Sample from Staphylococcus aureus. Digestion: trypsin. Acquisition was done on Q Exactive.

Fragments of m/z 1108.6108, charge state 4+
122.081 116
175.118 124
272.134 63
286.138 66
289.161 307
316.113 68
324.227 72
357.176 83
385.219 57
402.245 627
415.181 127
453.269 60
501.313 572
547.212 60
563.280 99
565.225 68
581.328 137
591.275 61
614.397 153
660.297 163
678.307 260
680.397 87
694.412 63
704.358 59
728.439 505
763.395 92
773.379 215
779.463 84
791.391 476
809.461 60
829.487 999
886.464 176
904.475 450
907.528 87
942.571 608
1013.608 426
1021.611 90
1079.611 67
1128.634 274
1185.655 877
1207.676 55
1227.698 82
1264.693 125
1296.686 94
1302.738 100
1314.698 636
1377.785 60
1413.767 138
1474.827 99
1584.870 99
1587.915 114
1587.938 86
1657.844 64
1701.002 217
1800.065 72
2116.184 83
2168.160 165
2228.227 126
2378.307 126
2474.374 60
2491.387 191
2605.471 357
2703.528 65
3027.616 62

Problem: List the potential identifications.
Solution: ISSFQDILPLLEQVVQSNRPILIVADEVEGDALTNIVLNR
Reliability: very strong, 99%

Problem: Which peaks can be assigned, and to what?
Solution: 829.49 -> y7; 1185.66 -> y11; 1314.70 -> y12; 402.25 -> y3; 942.57 -> y8; 501.31 -> y4; 728.44 -> y6; 791.39 -> b7; 904.48 -> b8; 1013.61 -> y9; 289.16 -> y2; 1128.63 -> y10; 678.31 -> b6; 773.38 -> b7-H2O; 2491.39 -> b22; 886.46 -> b8-H2O; 2168.16 -> b19; 660.30 -> b6-H2O; 614.40 -> y5; 1413.77 -> y13; 581.33 -> internal PLLEQ; 415.18 -> internal VADE; 2378.31 -> b21; 175.12 -> y1; 1302.74 -> b23++; 563.28 -> b5; 1296.69 -> y12-H2O; 763.40 -> y14-NH3++; 680.40 -> internal PLLEQV; 357.18 -> internal QDI; 1227.70 -> b11; 324.23 -> internal ILP; 316.11 -> internal ADE; 286.14 -> internal VAD; 2703.53 -> b24; 1657.84 -> y15; 272.13 -> y2-NH3; 2474.37 -> b22-NH3; 453.27 -> internal PLLE; 385.22 -> y3-NH3

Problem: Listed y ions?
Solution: y1, y2, y3, y4, y5, y6, y7, y8, y9, y10, y11, y12, y13 and y15.